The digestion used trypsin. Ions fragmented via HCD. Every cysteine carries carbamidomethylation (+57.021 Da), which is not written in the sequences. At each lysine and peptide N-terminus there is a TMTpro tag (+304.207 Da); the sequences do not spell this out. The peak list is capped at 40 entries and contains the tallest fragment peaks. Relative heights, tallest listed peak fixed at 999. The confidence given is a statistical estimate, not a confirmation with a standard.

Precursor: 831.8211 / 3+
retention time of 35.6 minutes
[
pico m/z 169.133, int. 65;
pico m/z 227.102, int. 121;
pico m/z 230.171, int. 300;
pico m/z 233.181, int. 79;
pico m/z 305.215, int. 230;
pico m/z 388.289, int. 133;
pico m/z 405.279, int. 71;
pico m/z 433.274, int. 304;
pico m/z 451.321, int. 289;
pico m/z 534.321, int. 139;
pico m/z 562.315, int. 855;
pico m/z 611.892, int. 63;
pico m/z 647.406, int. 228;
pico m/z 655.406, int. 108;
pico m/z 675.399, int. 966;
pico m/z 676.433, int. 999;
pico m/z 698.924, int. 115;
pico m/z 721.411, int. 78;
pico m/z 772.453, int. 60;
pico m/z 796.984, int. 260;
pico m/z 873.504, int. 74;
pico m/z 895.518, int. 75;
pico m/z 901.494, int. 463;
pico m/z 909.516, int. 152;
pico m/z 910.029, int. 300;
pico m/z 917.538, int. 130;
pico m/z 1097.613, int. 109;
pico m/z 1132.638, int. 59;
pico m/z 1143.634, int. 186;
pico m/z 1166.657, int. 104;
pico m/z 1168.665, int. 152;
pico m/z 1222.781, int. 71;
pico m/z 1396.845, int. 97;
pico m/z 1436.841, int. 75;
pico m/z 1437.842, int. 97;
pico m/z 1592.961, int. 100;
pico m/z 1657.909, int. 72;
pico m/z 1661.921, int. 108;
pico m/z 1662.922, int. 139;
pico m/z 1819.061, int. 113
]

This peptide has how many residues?
15 amino acid residues.

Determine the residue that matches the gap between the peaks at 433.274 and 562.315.
The step is 129.041; glutamate (E) has residue mass 129.043 and matches it.

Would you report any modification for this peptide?
No, none to report.

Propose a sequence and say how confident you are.
QELPEPVSSGGKPQK
Estimated probability: 99%
Could also be: none

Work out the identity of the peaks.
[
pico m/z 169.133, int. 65 ?;
pico m/z 227.102, int. 121 internal-PE;
pico m/z 230.171, int. 300 ?;
pico m/z 233.181, int. 79 ?;
pico m/z 305.215, int. 230 whole tag;
pico m/z 388.289, int. 133 ?;
pico m/z 405.279, int. 71 a1+;
pico m/z 433.274, int. 304 b1+;
pico m/z 451.321, int. 289 y1+;
pico m/z 534.321, int. 139 a2+;
pico m/z 562.315, int. 855 b2+;
pico m/z 611.892, int. 63 y6++;
pico m/z 647.406, int. 228 a3+;
pico m/z 655.406, int. 108 y7++;
pico m/z 675.399, int. 966 b3+;
pico m/z 676.433, int. 999 y3+;
pico m/z 698.924, int. 115 y8++;
pico m/z 721.411, int. 78 ?;
pico m/z 772.453, int. 60 b4+;
pico m/z 796.984, int. 260 y10++;
pico m/z 873.504, int. 74 a5+;
pico m/z 895.518, int. 75 ?;
pico m/z 901.494, int. 463 b5+;
pico m/z 909.516, int. 152 b12++;
pico m/z 910.029, int. 300 y12++;
pico m/z 917.538, int. 130 ?;
pico m/z 1097.613, int. 109 b7+;
pico m/z 1132.638, int. 59 ?;
pico m/z 1143.634, int. 186 ?;
pico m/z 1166.657, int. 104 ?;
pico m/z 1168.665, int. 152 ?;
pico m/z 1222.781, int. 71 y6+;
pico m/z 1396.845, int. 97 y8+;
pico m/z 1436.841, int. 75 ?;
pico m/z 1437.842, int. 97 ?;
pico m/z 1592.961, int. 100 y10+;
pico m/z 1657.909, int. 72 ?;
pico m/z 1661.921, int. 108 ?;
pico m/z 1662.922, int. 139 ?;
pico m/z 1819.061, int. 113 y12+
]

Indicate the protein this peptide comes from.
Protein FAM193B (FAM193B, Q96PV7), residues 702 to 716.